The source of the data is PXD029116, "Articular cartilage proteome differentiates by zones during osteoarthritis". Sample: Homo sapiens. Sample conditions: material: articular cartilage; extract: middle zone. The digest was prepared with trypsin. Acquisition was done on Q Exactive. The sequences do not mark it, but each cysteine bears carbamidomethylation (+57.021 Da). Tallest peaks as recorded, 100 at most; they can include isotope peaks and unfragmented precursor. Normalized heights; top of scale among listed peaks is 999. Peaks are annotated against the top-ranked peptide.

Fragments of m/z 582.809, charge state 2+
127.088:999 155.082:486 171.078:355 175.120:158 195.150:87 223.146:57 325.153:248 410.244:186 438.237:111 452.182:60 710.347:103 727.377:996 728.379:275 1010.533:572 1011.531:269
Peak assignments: 175.12: y1, 727.38: y7, 1010.53: y10, 155.08: b2, 325.15: b4, 438.24: b5, 710.35: y7-NH3, 127.09: a2, 410.24: a5, 171.08: int P[+15.9949]G, 728.38: y7 isotope, 1011.53: y10 isotope
Plausible peptides: {"GPP[+15.9949]GIP[+15.9949]GP[+15.9949]P[+15.9949]GVR": "40%"}